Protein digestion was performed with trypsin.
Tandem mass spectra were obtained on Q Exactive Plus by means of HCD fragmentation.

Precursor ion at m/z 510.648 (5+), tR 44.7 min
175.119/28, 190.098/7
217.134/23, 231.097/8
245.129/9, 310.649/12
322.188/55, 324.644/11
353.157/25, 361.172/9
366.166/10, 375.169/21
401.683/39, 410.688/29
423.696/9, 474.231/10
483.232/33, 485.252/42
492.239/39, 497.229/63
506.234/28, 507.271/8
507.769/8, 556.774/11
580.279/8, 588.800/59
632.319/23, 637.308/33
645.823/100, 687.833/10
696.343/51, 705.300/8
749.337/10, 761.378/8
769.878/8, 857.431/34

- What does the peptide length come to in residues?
  The peptide is 20 residues long.

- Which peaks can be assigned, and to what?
  175.119 [y1 +R], 322.188 [y2 +F], 485.252 [y3 +Y], 632.319 [y4 +F], 857.431 [y6 +PQ], 507.271 [y7²⁺ +R], 588.800 [y8²⁺ +Y], 645.823 [y9²⁺ +N], 696.343 [y10²⁺ +T], 769.878 [y11²⁺ +F], 506.234 [b9²⁺], 580.279 [y8-NH3²⁺], 637.308 [y9-NH3²⁺], 687.833 [y10-NH3²⁺], 761.378 [y11-NH3²⁺], 324.644 [b6-H2O²⁺], 749.337 [b7-H2O], 375.169 [b7-H2O²⁺], 423.696 [b8-H2O²⁺], 497.229 [b9-H2O²⁺], 231.097 [a2], 217.134 [int. PF-CO], 245.129 [int. PF], 483.232 [int. HTPF], 507.769 [y7²⁺+i]

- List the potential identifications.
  {"EEGGRHTPFFTNYRPQFYFR": "99%"}

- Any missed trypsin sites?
  The enzyme failed to cut after R5, giving a count of 1.